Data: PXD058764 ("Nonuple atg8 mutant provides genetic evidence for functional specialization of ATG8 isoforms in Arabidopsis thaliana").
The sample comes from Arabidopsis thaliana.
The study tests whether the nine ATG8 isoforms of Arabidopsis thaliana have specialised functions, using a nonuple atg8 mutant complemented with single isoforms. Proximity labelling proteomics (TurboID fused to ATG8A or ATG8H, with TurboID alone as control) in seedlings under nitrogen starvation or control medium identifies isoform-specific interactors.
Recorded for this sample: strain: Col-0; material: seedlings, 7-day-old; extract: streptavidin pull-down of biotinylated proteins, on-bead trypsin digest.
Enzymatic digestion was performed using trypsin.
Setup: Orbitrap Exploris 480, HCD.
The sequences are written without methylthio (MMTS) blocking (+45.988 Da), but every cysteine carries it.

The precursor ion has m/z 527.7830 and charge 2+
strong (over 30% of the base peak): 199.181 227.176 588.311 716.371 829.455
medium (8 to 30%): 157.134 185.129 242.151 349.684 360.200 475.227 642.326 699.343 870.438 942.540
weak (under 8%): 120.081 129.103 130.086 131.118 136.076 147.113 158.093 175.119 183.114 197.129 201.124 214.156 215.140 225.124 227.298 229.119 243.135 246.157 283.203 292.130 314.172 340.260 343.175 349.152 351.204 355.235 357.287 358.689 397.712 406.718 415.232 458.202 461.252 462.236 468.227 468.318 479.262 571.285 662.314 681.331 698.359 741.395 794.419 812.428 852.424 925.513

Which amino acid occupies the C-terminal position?
The residue is lysine (K).

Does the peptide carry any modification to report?
No modification to report.

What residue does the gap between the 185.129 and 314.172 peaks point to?
A residue mass of 129.043, that of glutamate (E), matches the observed gap of 129.043.

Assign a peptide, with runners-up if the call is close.
ALEVYQGFK (99%)

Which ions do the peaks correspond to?
imm. F 120.081
y1-H2O 129.103
y1-NH3 130.086
imm. Y 136.076
y1 147.113
a2 157.134
b2 185.129
b3 314.172
y3 351.204
y4-H2O 461.252
y4-NH3 462.236
y4 479.262
y5 642.326
y6 741.395
y7-H2O 852.424
y7 870.438

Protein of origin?
Indole glucosinolate O-methyltransferase 2 (IGMT2, Q9LPU7), residues 200 to 208 (shared; other genes: 7).